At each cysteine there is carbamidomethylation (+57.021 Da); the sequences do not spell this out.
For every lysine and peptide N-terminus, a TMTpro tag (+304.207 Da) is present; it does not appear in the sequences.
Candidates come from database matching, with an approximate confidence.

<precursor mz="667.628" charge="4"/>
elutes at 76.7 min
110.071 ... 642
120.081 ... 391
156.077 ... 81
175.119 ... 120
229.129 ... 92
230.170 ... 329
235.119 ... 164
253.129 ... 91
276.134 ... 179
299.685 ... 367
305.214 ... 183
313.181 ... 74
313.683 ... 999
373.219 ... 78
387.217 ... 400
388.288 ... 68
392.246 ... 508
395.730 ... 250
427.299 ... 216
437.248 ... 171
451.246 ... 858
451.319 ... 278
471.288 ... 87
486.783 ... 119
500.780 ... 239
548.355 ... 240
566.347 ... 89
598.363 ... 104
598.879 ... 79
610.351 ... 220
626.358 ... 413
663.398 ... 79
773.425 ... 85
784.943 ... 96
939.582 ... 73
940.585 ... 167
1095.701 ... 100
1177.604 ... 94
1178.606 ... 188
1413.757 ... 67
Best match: SPHFQVVNEETPKDK, 0.99
Modifications: only the fixed ones
Elemental formula: C101[13C]21H194N24[15N]6O35
Calculated mass: 2666.4850 Da
Share of listed intensity explained: 68%
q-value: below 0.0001
Protein: Rab GTPase-activating protein 1 (RABGAP1, Q9Y3P9)
Species: Homo sapiens
Precursor neutral mass: 2666.483 Da
Peak annotations:
m/z 110.071: Imm-H
m/z 120.081: Imm-F
m/z 235.119: internal-PH
m/z 276.134: internal-FQ
m/z 305.214: tag ion
m/z 313.683: b3++
m/z 387.217: b4++
m/z 392.246: b1
m/z 451.246: b5++
m/z 451.319: y1
m/z 471.288: b2-H2O
m/z 500.780: b6++
m/z 548.355: y4++
m/z 566.347: y2
m/z 598.363: a3
m/z 598.879: y5++
m/z 626.358: b3
m/z 663.398: y6++
m/z 773.425: b4
m/z 784.943: y8++
m/z 1095.701: y4

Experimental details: The sample is from Homo sapiens. The protease used was trypsin. Instrument: Orbitrap Exploris 480, HCD.